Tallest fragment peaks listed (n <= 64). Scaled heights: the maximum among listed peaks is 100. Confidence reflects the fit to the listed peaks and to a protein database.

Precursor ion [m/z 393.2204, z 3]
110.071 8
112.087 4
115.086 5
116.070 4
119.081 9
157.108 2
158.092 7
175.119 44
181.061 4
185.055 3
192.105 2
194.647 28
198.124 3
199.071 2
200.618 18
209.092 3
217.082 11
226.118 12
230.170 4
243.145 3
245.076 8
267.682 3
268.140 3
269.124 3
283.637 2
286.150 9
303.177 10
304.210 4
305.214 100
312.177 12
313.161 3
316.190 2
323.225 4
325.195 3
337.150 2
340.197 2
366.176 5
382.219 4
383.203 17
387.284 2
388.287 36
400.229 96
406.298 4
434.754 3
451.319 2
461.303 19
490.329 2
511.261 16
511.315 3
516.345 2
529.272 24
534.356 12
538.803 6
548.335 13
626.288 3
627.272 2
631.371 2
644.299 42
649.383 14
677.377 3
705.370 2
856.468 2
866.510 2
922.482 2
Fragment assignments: {"175.119": "y1", "303.177": "y2", "400.229": "y3", "200.618": "y3^2", "529.272": "y4", "644.299": "y5", "538.803": "y6^2", "534.356": "b2", "267.682": "b2^2", "649.383": "b3", "325.195": "b3^2", "157.108": "y1-H2O", "158.092": "y1-NH3", "286.150": "y2-NH3", "382.219": "y3-H2O", "383.203": "y3-NH3", "192.105": "y3-NH3^2", "511.261": "y4-H2O", "626.288": "y5-H2O", "627.272": "y5-NH3", "516.345": "b2-H2O", "631.371": "b3-H2O", "316.190": "b3-H2O^2", "198.124": "int PQ-CO", "217.082": "int DE-CO", "226.118": "int PQ", "245.076": "int DE", "548.335": "int K[TMTpro]D", "677.377": "int K[TMTpro]DE", "112.087": "immonium R-NH3", "305.214": "intact tag"}
Likeliest peptide: TK[TMTpro]DEPQR
How sure: 99%
Modifications: a TMTpro tag on K2 | Molecular formula: C43[13C]7H85N13[15N]2O17 | Calculated mass: 1176.6423 Da | Cleavages seen: 6 of 6 | Protein match: CD9 antigen (CD9, P21926) | Taxon: Homo sapiens | Measured neutral mass: 1176.639 Da

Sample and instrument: The biological source of the sample is Homo sapiens. Proteins were proteolysed with trypsin. The mass spectrometer used was Orbitrap Exploris 480, with HCD as the fragmentation method.